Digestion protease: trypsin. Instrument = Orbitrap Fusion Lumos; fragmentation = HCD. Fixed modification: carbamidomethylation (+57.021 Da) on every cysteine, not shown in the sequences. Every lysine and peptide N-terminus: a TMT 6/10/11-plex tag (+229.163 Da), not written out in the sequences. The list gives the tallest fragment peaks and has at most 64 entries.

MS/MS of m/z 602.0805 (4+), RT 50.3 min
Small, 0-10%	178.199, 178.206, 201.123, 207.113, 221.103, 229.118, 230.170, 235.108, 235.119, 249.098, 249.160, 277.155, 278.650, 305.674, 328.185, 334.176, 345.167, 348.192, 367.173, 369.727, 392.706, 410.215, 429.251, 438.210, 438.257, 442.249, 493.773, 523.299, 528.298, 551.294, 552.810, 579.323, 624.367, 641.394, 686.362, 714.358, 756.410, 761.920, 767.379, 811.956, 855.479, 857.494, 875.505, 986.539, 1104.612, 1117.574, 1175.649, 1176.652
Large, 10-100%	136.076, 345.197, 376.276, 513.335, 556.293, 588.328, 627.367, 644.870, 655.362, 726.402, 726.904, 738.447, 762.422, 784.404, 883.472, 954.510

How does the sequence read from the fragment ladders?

Neutral mass 2404.293 Da (precursor m/z 602.0805, 4+).

y series, C-terminal end first, starting from the mass of water plus a proton (19.018):
y1 376.276: +357.258 = K(+229.16)
y2 513.335: +137.059 = H
y3 641.394: +128.059 = Q
y4 738.447: +97.053 = P
y5 875.505: +137.058 = H
y7 1104.612: +229.107 = a gap, perhaps Q + T
y8 1175.649: +71.037 = A
The last y ion falls 1229.65 short of MH+, which corresponds to a stretch that the mass alone does not identify

b series from the N-terminal end, starting value H+ (1.007):
b1 345.197: +344.190 = D with the terminal +229.16
b2 442.249: +97.052 = P
b3 556.293: +114.044 = N
b4 655.362: +99.069 = V
b5 784.404: +129.042 = E
b6 883.472: +99.068 = V
b7 954.510: +71.038 = A
b8 1117.574: +163.064 = Y

b 1117.574 plus y 1175.649 differs from the neutral mass plus two protons by 113.08 = L/I

Together the steps give DPNVEVAYLA(229.107 Da)HPQHK, with each open stretch written as its mass. Mass does not tell L from I, so L stands for either.

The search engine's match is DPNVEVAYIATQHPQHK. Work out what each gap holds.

The gap of 229.107 is TQ, calculated 229.106.
Its calculated mass is 2404.290 Da, and the precursor gives 2404.293.

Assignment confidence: confident, 99%
Explained peaks:
imm(Y) 136.076
int. VE-CO 201.123
int. AY-CO 207.113
int. VE 229.118
tag ion 230.170
int. AY 235.108
int. HP 235.119
int. YI-CO 249.160
int. YI 277.155
int. VEV 328.185
int. VAY 334.176
b1 345.197
int. AYI 348.192
int. TQH 367.173
y4++ 369.727
y1 376.276
int. ATQH 438.210
y5++ 438.257
b2 442.249
y6-NH3++ 493.773
y2 513.335
a3 528.298
y7++ 552.810
b3 556.293
y8-H2O++ 579.323
y8++ 588.328
y3-NH3 624.367
a4 627.367
y3 641.394
y9++ 644.870
b4 655.362
y10++ 726.402
y10++ isotope 726.904
y4 738.447
a5 756.410
y11++ 761.920
y11++ isotope 762.422
b5-NH3 767.379
b5 784.404
a6 855.479
y5 875.505
b6 883.472
b7 954.510
y6-NH3 986.539
y7 1104.612
b8 1117.574
y8 1175.649
y8 isotope 1176.652